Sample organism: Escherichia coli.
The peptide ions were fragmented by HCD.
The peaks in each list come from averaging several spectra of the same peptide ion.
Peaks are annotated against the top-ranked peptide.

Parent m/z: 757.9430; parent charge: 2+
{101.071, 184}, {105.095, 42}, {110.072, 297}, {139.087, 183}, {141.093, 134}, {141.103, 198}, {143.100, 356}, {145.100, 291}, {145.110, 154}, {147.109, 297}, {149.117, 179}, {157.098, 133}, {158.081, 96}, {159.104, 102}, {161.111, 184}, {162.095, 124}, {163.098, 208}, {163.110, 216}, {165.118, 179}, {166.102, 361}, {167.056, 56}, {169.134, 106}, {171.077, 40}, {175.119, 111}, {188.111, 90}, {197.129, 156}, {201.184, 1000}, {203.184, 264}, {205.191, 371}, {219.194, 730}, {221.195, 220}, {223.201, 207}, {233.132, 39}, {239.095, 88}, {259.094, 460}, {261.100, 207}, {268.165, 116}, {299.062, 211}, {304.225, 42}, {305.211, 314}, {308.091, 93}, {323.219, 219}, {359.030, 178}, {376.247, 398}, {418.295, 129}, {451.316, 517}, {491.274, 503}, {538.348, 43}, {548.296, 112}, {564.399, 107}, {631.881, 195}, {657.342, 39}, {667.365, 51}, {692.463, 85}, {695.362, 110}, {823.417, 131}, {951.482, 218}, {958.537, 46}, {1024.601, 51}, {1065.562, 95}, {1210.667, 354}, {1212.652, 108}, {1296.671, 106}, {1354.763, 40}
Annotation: y1 +K[iTRAQ8plex] 451.32, y2 +L 564.40, y3 +Q 692.46, y6 +GFQ 1024.60, b1 +[iTRAQ8plex]-A 376.25, b2 +D 491.27, b3 +G 548.30, b4 +F 695.36, b5 +Q 823.42, b6 +Q 951.48, a4 667.37, imm. Q 101.07, whole tag 305.21
Candidate peptides:
- [iTRAQ8plex]-ADGFQQLK[iTRAQ8plex], almost certain, 99%
PTMs: an iTRAQ 8-plex tag on the N-terminus and an iTRAQ 8-plex tag on K8; Monoisotopic mass: 1513.8714 Da; Bonds covered: 7 of 7; Taxon: Escherichia coli; Order taken from the database: none